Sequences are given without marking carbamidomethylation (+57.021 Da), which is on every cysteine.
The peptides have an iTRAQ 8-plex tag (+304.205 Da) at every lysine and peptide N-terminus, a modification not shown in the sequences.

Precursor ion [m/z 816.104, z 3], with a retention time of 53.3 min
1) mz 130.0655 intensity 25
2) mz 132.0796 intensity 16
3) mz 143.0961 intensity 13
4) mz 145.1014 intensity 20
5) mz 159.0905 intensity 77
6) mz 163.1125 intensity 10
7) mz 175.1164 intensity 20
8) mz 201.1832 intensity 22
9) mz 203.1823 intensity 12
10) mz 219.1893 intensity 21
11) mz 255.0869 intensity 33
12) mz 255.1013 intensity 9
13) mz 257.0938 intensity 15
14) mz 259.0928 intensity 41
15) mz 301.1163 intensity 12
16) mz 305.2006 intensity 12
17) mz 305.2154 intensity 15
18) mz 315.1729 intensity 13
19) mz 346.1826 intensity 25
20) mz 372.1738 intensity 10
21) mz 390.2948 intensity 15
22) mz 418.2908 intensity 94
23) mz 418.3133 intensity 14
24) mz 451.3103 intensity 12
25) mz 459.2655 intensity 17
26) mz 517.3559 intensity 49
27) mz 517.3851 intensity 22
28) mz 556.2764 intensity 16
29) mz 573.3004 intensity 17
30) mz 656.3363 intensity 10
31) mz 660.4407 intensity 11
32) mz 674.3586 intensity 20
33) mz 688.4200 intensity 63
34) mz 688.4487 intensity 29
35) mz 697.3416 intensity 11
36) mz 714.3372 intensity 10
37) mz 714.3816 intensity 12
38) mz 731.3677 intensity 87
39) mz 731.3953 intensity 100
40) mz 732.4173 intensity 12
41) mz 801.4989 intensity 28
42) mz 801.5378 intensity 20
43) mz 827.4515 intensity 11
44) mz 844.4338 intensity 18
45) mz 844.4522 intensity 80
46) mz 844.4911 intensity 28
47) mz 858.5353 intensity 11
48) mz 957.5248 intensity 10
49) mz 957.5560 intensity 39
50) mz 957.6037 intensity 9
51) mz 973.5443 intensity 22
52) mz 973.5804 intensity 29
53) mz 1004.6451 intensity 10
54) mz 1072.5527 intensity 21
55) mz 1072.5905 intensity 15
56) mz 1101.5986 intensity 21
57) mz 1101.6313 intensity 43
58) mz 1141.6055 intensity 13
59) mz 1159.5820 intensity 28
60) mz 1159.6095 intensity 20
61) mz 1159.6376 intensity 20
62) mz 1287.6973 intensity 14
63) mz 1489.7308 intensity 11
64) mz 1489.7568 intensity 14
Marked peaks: 175.1164 y1 | 346.1826 y3 | 459.2655 y4 | 573.3004 y5 | 674.3586 y6 | 731.3677 y7 | 844.4522 y8 | 957.5560 y9 | 1072.5905 y10 | 1159.6095 y11 | 418.2908 b1 | 517.3559 b2 | 688.4200 b4 | 801.4989 b5 | 858.5353 b6 | 973.5443 b7 | 1101.6313 b8 | 1287.6973 b9 | 1489.7568 b11 | 556.2764 y5-NH3 | 656.3363 y6-H2O | 827.4515 y8-NH3 | 1141.6055 y11-H2O | 390.2948 a1 | 159.0905 imm. W
Suggested sequence: IVGNIGDQWSDILGTNIGNR
Confidence: very strong, 99%
Mods: only the fixed ones
Bond coverage: 17 of 19
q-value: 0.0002
Precursor neutral mass: 2445.290 Da
Order taken from the database: G3-N4, G18-N19

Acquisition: The sample derives from Arachis hypogaea. Experimental condition: run type: fraction series; material: shell; extract: high-pH reversed-phase peptide fraction; itraq channels: mixed treatment conditions. The proteins had been digested by trypsin. Spectra from TripleTOF 5600.